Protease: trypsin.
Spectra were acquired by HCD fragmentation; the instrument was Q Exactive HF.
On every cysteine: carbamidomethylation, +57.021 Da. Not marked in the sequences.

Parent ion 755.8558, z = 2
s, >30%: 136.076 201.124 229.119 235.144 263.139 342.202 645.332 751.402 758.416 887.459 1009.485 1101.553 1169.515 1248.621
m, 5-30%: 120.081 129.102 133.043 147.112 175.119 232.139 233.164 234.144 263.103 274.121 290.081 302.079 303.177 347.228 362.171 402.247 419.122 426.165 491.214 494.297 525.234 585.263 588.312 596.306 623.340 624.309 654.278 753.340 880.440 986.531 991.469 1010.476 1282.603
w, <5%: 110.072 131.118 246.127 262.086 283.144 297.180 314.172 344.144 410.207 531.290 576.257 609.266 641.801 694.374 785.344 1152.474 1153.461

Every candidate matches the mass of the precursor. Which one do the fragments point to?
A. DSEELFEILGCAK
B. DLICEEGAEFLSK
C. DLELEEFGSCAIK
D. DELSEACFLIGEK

Answer: B
Matched b and y ions stand at 1 for A, 15 for B, 4 for C and 1 for D.

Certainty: 0.99
Fragment ions: y1 at 147.112 | y2 at 234.144 | y3 at 347.228 | y4 at 494.297 | y5 at 623.340 | y6 at 694.374 | y7 at 751.402 | y8 at 880.440 | y9 at 1009.485 | y10 at 1169.515 | y10++ at 585.263 | y11 at 1282.603 | y11++ at 641.801 | b2 at 229.119 | b3 at 342.202 | y1-H2O at 129.102 | y9-H2O at 991.469 | y10-NH3 at 1152.474 | y10-H2O++ at 576.257 | a2 at 201.124 | internal CEE at 419.122 | immonium F at 120.081 | immonium C(cam) at 133.043
Probable co-eluting peptide: VYFDVEIGGEVAGR, 2+, precursor 755.88. Ions: y1 at 175.119 | y2 at 232.139 | b2 at 263.139 | y3 at 303.177 | y4 at 402.247 | b3 at 410.207 | b4 at 525.234 | y5 at 531.290 | y6 at 588.312 | y7 at 645.332 | b6 at 753.340 | y8 at 758.416 | y9 at 887.459 | y10 at 986.531 | y11 at 1101.553 | y12 at 1248.621